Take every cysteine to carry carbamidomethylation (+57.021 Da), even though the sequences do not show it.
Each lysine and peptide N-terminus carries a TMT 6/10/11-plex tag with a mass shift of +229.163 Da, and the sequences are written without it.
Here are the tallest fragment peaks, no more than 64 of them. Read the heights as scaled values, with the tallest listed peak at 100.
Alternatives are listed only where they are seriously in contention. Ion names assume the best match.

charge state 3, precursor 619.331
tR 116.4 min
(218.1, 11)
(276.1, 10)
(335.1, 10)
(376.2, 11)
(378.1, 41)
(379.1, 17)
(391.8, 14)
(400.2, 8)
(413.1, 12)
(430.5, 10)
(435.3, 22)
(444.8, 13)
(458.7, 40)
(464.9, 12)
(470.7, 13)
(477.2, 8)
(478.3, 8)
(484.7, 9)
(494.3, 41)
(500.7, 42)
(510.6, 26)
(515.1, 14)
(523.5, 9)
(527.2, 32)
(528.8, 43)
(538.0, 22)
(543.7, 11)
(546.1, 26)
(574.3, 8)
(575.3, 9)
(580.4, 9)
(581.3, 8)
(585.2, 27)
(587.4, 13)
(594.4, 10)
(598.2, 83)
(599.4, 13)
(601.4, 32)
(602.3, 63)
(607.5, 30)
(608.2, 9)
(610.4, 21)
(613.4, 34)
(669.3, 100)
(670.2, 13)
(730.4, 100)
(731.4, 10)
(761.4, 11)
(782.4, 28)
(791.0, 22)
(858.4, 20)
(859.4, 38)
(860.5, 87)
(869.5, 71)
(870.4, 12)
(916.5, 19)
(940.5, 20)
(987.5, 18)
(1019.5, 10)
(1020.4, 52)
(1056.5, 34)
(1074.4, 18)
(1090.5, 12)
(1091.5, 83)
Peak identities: 276.1 is y2 +TR, 413.1 is y3 +H, 527.2 is y4 +N, 598.2 is y5 +A, 669.3 is y6 +A, 335.1 is y6++, 782.4 is y7 +L, 391.8 is y7++, 869.5 is y8 +S, 435.3 is y8++, 940.5 is y9 +A, 470.7 is y9++, 515.1 is b2 +WV, 602.3 is b3 +S, 730.4 is b4 +Q, 916.5 is b5 +W, 987.5 is b6 +A, 1074.4 is b7 +S, 538.0 is b7++, 594.4 is b8++ +L, 791.0 is b12++, 1056.5 is b7-H2O, 528.8 is b7-H2O++, 574.3 is a3, 585.2 is b8-H2O++ or b3-NH3, 613.4 is precursor-H2O+++, 599.4 is y5 iso1, 670.2 is y6 iso1, 731.4 is b4 iso1, 870.4 is y8 iso1
Candidate peptides:
1. WVSQWASLAANHTR (prob. 0.99)
Modifications: only the fixed ones
Monoisotopic mass: 1854.9692 Da
Cleavages seen: 11 of 13
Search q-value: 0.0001
Source protein: Centrosomal protein of 170 kDa (CEP170, Q5SW79)
Precursor neutral mass: 1854.971 Da
Order taken from the database: W1-V2, T13-R14

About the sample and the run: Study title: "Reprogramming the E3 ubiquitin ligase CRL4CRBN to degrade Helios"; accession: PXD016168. The specimen is from Homo sapiens. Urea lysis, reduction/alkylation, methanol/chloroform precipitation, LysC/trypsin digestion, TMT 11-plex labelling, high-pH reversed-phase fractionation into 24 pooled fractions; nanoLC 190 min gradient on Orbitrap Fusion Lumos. Experimental condition: run type: fraction series; strain: Jurkat; material: cells; health: T-cell acute lymphoblastic leukemia cell line; time: 4 hours; tmt channels: vehicle (DMSO) x3, ALV1 1 µM, ALV2 1 µM; fraction: 6. Protease for the digest: trypsin. Fragment spectra were generated by CID and measured on Orbitrap Fusion Lumos. Expect fragment mass errors of up to 0.5 m/z.